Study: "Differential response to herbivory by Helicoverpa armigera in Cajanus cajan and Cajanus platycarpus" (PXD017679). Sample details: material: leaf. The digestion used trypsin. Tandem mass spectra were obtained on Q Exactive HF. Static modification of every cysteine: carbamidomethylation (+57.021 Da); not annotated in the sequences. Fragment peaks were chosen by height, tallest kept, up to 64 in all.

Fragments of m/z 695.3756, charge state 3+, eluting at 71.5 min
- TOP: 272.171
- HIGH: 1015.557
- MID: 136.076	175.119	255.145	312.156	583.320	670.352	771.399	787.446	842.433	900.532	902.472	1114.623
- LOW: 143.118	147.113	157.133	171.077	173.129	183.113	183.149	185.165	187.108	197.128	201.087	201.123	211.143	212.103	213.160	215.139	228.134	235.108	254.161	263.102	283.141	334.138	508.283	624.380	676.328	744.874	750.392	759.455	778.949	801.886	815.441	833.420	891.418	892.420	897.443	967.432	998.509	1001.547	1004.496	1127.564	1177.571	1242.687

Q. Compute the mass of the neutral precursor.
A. The neutral mass is 2083.105 Da, from (m/z − 1.00728) × 3.

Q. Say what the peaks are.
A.
  175.12 y1 +R
  272.17 y2 +P
  583.32 y5 +PVD
  670.35 y6 +S
  771.40 y7 +T
  842.43 y8 +A
  201.12 b2 +IS
  624.38 b6
  787.45 b7 +Y
  900.53 b8 +L
  1015.56 b9 +D
  508.28 b9++
  1114.62 b10 +V
  1242.69 b11 +Q
  254.16 y2-H2O
  255.15 y2-NH3
  183.11 b2-H2O
  173.13 a2
  759.46 a7
  183.15 internal-PL-CO
  197.13 internal-PV
  211.14 internal-PL
  228.13 internal-VQ
  312.16 internal-PVD
  136.08 immonium Y

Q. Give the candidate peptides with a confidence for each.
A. ISGRPLYLDVQATSPVDPR, very strong, 99%

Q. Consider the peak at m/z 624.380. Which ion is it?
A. Ion: b6. m/z: 624.380. Corresponds to the first 6 residues (ISGRPL), charge 1+.

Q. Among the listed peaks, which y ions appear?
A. y1, y2, y5, y6, y7 and y8.

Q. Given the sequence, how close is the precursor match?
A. The error is -0.6 ppm relative to the theoretical m/z of 695.3760.

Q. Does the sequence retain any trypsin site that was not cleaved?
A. The peptide contains none.